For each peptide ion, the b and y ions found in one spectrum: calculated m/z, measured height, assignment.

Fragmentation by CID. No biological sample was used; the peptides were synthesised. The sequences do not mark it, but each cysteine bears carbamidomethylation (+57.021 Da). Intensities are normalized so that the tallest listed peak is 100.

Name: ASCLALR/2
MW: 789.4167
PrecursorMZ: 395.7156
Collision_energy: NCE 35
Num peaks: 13
159.076 12 b2
175.119 9 y1
288.203 19 y2
316.681 100 y5++
319.107 13 b3
359.240 41 y3
360.197 30 y6++
432.191 13 b4
472.324 48 y4
503.228 12 b5
616.312 9 b6
632.355 53 y5
719.387 2 y6

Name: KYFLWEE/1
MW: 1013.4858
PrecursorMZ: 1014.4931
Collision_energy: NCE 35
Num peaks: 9
292.166 1 b2
439.234 7 b3
463.182 10 y3
552.318 38 b4
576.266 19 y4
723.335 9 y5
738.397 87 b5
867.440 100 b6
886.398 9 y6

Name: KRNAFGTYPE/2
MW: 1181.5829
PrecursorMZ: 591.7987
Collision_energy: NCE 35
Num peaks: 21
245.113 63 y2
285.203 1 b2
309.180 1 b5++
337.690 1 b6++
388.214 1 b7++
399.246 1 b3
408.177 12 y3
469.746 15 b8++
509.224 10 y4
518.272 35 b9++
527.751 9 y9++
566.246 2 y5
617.352 8 b5
674.373 4 b6
713.314 2 y6
775.421 8 b7
784.351 1 y7
898.394 1 y8
938.484 100 b8
1035.537 9 b9
1054.495 24 y9

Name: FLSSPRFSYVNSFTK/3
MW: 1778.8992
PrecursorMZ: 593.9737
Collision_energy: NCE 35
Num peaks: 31
248.160 1 y2
261.160 9 b2
344.692 1 b6++
348.190 1 y6++
348.192 1 b3
395.229 1 y3
418.227 1 b7++
429.721 1 y7++
435.224 1 b4
461.743 1 b8++
473.237 1 y8++
482.261 1 y4
532.277 1 b5
543.274 1 b9++
596.304 1 y5
624.822 1 y10++
673.349 7 y11++
688.378 1 b6
693.346 1 b12++
695.372 1 y6
716.865 6 y12++
760.381 100 y13++
816.923 3 y14++
817.404 3 b14++
835.446 1 b7
858.436 1 y7
922.478 1 b8
945.468 1 y8
1085.542 1 b9
1092.536 1 y9
1385.685 1 b12

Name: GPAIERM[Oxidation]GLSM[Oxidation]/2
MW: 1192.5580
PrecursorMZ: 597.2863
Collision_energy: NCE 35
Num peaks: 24
226.119 20 b3
253.085 54 y2
339.203 14 b4
363.667 1 y6++
366.169 5 y3
386.195 1 b7++
423.191 8 y4
428.189 1 y7++
468.245 10 b5
471.247 7 b9++
484.731 16 y8++
514.763 24 b10++
520.249 5 y9++
568.776 11 y10++
570.226 12 y5
624.346 17 b6
726.327 38 y6
771.382 15 b7
828.403 11 b8
855.370 66 y7
941.487 100 b9
968.454 22 y8
1028.519 37 b10
1039.491 11 y9

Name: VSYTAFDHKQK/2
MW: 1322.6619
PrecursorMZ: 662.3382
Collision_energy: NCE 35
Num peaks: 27
187.108 1 b2
275.171 13 y2
328.180 1 y5++
350.171 2 b3
401.714 1 y6++
403.266 13 y3
437.233 4 y7++
451.219 9 b4
461.209 1 b8++
487.756 18 y8++
522.256 21 b5
525.256 2 b9++
540.325 100 y4
569.288 63 y9++
589.285 45 b10++
612.804 55 y10++
655.352 32 y5
669.324 4 b6
784.351 52 b7
802.421 62 y6
873.458 42 y7
921.410 18 b8
974.505 32 y8
1049.505 46 b9
1137.569 9 y9
1177.564 15 b10
1224.601 2 y10

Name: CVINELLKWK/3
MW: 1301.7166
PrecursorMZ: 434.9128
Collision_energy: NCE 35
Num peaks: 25
147.113 1 y1
167.100 1 y2++
231.147 1 y3++
260.106 11 b2
287.689 2 y4++
333.192 4 y2
344.231 8 y5++
373.190 2 b3
408.753 2 y6++
461.287 4 y3
465.774 16 y7++
485.773 1 b8++
487.233 1 b4
522.316 100 y8++
571.850 12 y9++
574.371 12 y4
578.813 3 b9++
616.276 7 b5
687.455 3 y5
729.360 1 b6
816.498 2 y6
842.444 1 b7
930.541 1 y7
970.539 1 b8
1043.625 1 y8

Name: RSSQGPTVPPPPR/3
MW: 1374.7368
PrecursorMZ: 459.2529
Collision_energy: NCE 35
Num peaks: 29
136.589 1 y2++
166.090 1 b3++
175.119 1 y1
185.116 1 y3++
230.119 1 b4++
233.642 3 y4++
244.140 1 b2
258.630 1 b5++
272.172 1 y2
282.169 100 y5++
307.156 1 b6++
331.703 3 y6++
357.680 2 b7++
369.224 3 y3
382.227 1 y7++
407.214 58 b8++
430.753 2 y8++
466.277 7 y4
504.267 1 b10++
516.253 1 b5
552.793 1 b11++
563.330 76 y5
601.320 1 b12++
613.305 1 b6
662.398 1 y6
714.353 2 b7
763.446 1 y7
813.421 33 b8
910.474 1 b9

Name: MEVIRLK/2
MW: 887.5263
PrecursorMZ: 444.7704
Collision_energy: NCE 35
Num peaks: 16
147.113 2 y1
260.197 3 y2
261.090 55 b2
265.195 1 y4++
314.729 12 y5++
315.176 12 b5++
360.159 16 b3
371.718 1 b6++
379.250 9 y6++
416.298 15 y3
473.243 1 b4
529.382 40 y4
628.450 100 y5
629.344 41 b5
742.428 11 b6
757.493 23 y6

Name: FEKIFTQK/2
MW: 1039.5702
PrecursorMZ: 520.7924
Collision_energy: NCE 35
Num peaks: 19
147.113 1 y1
262.147 1 y4++
275.171 5 y2
277.118 26 b2
333.186 1 b5++
376.219 18 y3
382.737 56 y6++
383.710 1 b6++
405.213 13 b3
447.258 8 y7++
447.740 5 b7++
518.297 1 b4
523.287 1 y4
636.372 87 y5
665.366 13 b5
764.466 100 y6
766.413 11 b6
893.509 8 y7
894.472 16 b7

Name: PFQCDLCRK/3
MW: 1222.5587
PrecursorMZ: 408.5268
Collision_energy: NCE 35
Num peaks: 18
147.113 2 y1
232.126 2 y3++
245.128 8 b2
288.668 81 y4++
303.214 2 y2
373.187 6 b3
426.197 7 y6++
463.245 16 y3
490.226 41 y7++
533.218 2 b4
539.234 4 b8++
563.760 100 y8++
576.329 6 y4
648.245 32 b5
691.356 2 y5
761.329 1 b6
851.386 3 y6
921.359 1 b7

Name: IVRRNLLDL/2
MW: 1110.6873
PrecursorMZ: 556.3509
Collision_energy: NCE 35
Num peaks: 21
213.160 1 b2
247.129 1 y2
263.185 1 b4++
320.206 2 b5++
360.213 1 y3
369.261 1 b3
372.224 1 y6++
376.748 2 b6++
433.290 5 b7++
450.275 1 y7++
473.297 1 y4
490.804 100 b8++
499.809 95 y8++
587.340 1 y5
639.405 1 b5
743.441 1 y6
752.489 1 b6
865.573 1 b7
899.542 1 y7
980.600 1 b8
998.611 1 y8

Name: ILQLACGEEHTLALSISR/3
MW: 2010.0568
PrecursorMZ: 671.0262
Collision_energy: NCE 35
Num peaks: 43
227.175 8 b2
231.637 1 y4++
262.151 3 y2
288.179 1 y5++
355.234 21 b3
375.235 7 y3
380.240 1 y7++
462.267 23 y4
468.318 8 b4
499.293 9 y9++
539.355 12 b5
563.814 3 y10++
575.351 19 y5
576.279 11 b10++
626.803 29 b11++
628.336 8 y11++
646.388 60 y6
656.846 26 y12++
683.345 20 b12++
699.386 5 b6
718.864 32 b13++
736.862 56 y13++
756.407 3 b7
759.472 5 y7
772.380 87 y14++
775.406 19 b14++
818.922 12 b15++
828.922 99 y15++
860.520 4 y8
885.450 12 b8
892.952 100 y16++
918.980 4 b17++
949.494 10 y17++
997.579 1 y9
1014.492 1 b9
1126.621 1 y10
1252.599 1 b11
1255.664 1 y11
1312.686 1 y12
1365.683 1 b12
1436.720 1 b13
1472.716 1 y13
1543.753 1 y14

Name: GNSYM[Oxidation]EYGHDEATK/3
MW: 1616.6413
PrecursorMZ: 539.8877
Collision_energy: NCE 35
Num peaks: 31
160.102 1 y3++
172.072 3 b2
224.624 1 y4++
248.160 1 y2
259.104 1 b3
282.137 1 y5++
319.198 1 y3
350.667 1 y6++
379.177 3 y7++
422.167 1 b4
448.240 7 y4
460.709 6 y8++
525.230 7 y9++
528.198 100 b9++
563.267 2 y5
569.202 1 b5
585.711 5 b10++
598.748 38 y10++
650.233 1 b11++
680.280 36 y11++
698.245 1 b6
700.326 1 y6
723.796 62 y12++
736.275 1 b13++
757.348 1 y7
861.308 1 b7
918.330 1 b8
920.411 1 y8
1049.453 1 y9
1170.416 1 b10
1196.489 1 y10